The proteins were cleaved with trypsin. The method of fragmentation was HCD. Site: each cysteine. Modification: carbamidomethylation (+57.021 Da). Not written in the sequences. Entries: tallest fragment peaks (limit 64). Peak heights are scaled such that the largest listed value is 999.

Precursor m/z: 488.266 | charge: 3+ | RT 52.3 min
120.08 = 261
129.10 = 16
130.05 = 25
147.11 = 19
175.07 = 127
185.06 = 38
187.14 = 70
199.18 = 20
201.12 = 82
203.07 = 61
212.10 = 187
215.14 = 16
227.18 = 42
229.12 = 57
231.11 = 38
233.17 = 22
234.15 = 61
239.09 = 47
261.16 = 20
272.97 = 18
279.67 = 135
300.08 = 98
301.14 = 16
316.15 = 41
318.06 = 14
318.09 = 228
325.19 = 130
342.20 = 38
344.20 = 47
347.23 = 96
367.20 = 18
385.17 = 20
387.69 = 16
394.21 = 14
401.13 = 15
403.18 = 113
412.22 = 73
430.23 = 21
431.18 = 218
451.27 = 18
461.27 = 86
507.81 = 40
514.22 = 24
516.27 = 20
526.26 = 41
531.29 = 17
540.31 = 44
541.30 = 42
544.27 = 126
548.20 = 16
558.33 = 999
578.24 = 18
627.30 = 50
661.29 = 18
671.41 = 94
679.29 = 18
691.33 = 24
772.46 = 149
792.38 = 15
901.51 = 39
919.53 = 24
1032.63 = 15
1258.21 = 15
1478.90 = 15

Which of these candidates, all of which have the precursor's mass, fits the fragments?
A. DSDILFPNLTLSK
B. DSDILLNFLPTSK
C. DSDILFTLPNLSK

Answer: C

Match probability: 0.99
Explained peaks: 120.08 is imm(F); 129.10 is y1-H2O; 147.11 is y1; 175.07 is a2; 185.06 is b2-H2O; 187.14 is int(TL-CO); 199.18 is int(IL-CO); 201.12 is int(LS); 203.07 is b2; 212.10 is int(PN); 215.14 is int(TL); 227.18 is int(IL); 229.12 is int(DI); 233.17 is int(LF-CO); 234.15 is y2; 261.16 is int(LF); 279.67 is y5^2; 300.08 is b3-H2O; 316.15 is int(SDI); 318.09 is b3; 325.19 is int(LPN); 342.20 is int(DIL); 347.23 is y3; 403.18 is a4; 412.22 is int(PNLS); 431.18 is b4; 451.27 is y8-H2O^2; 461.27 is y4; 507.81 is y9-H2O^2; 516.27 is a5; 526.26 is b5-H2O; 540.31 is y5-H2O; 541.30 is y5-NH3; 544.27 is b5; 558.33 is y5; 671.41 is y6; 691.33 is b6; 772.46 is y7; 792.38 is b7; 901.51 is y8-H2O; 919.53 is y8